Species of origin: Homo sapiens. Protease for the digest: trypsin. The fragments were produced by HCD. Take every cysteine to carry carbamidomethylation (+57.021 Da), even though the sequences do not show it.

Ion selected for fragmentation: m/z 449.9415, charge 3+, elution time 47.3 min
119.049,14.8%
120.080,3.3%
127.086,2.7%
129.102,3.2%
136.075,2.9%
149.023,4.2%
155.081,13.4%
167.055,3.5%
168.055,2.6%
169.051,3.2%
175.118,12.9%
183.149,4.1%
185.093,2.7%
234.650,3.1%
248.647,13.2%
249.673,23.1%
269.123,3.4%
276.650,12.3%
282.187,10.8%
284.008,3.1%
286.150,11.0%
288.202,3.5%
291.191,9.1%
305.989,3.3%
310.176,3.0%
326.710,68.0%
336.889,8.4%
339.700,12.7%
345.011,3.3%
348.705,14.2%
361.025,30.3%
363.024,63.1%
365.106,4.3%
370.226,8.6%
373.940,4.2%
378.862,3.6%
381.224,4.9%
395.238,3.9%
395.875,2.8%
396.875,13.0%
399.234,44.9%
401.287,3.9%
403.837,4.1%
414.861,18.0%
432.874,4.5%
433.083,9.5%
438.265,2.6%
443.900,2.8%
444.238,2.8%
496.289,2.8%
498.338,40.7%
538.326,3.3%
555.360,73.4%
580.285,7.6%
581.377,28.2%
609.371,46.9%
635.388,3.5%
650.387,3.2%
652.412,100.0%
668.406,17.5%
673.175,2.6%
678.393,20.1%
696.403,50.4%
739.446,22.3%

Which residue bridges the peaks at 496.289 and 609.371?
The step is 113.082; leucine or isoleucine (L/I) has residue mass 113.084 and matches it.

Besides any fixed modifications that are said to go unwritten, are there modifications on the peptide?
No reportable modification.

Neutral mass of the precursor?
It comes to 1346.803 Da, via (m/z − 1.00728) × 3.

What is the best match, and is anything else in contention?
- ERLPISPGPLLR	0.99

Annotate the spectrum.
y1	175.118
y2	288.202
y3	401.287
y4	498.338
y4(2+)	249.673
y5	555.360
y6	652.412
y6(2+)	326.710
y7	739.446
y7(2+)	370.226
b2	286.150
b3	399.234
b4	496.289
b4(2+)	248.647
b5	609.371
b6	696.403
b6(2+)	348.705
y6-NH3	635.388
b2-NH3	269.123
b3-H2O	381.224
b6-H2O	678.393
b6-H2O(2+)	339.700
a5	581.377
a6	668.406
int. PG-CO	127.086
int. PG	155.081
int. SP	185.093

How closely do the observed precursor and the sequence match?
Since the calculated m/z is 449.9417, the error works out to -0.6 ppm.

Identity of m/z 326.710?
Ion: y6(2+). m/z: 326.710. Corresponds to the last 6 residues (PGPLLR), charge 2+.

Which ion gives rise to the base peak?
m/z: 652.412 | Ion: y6 | Description: the last 6 residues (PGPLLR), charge 1+

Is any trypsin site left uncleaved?
Uncut after R2; total 1.